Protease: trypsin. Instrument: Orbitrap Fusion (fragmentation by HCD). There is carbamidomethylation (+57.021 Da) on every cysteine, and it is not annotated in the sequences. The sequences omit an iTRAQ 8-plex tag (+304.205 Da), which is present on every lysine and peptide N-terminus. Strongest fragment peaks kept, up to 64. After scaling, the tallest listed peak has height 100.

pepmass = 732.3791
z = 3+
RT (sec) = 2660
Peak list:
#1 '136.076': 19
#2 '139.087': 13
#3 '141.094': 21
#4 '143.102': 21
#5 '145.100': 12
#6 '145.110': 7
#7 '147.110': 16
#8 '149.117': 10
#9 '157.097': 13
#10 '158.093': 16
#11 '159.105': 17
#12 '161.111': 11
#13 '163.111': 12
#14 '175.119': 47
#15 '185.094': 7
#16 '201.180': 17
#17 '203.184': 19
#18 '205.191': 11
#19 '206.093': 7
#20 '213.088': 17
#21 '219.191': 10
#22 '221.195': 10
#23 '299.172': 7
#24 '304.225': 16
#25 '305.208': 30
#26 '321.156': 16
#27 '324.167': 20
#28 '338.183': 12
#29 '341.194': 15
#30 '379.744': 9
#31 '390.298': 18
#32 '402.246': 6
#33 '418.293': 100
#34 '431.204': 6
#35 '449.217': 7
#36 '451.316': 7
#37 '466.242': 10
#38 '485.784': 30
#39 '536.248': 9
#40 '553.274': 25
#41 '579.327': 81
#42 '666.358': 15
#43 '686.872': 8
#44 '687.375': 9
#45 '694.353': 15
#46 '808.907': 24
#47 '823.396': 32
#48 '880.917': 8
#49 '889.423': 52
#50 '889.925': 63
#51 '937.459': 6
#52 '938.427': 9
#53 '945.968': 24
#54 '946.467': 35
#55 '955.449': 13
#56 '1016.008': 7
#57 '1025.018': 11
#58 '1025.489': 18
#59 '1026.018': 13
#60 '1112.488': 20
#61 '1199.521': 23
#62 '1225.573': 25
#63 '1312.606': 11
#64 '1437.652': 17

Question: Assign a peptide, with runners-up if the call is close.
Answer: IPSRPDISSDEDIQYR
Confidence: secure, 99%
Other possibilities: nothing close

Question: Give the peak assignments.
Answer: [(579.327, "y4"), (889.925, "y15^2+ isotope"), (889.423, "y15^2+"), (175.119, "y1"), (823.396, "y6"), (485.784, "b6^2+"), (1225.573, "y10"), (553.274, "int(PSRPD)"), (808.907, "b12^2+"), (1112.488, "y9"), (136.076, "imm(Y)"), (1437.652, "y12"), (213.088, "int(PD)"), (321.156, "y2-17"), (158.093, "y1-17"), (666.358, "int(PSRPDI)"), (694.353, "y5"), (341.194, "int(PSR)"), (157.097, "int(PS-28)"), (338.183, "y2"), (466.242, "y3"), (938.427, "y7"), (379.744, "b4^2+"), (687.375, "b10^2+ isotope"), (686.872, "b10^2+"), (880.917, "y15-17^2+"), (185.094, "int(PS)"), (449.217, "y3-17")]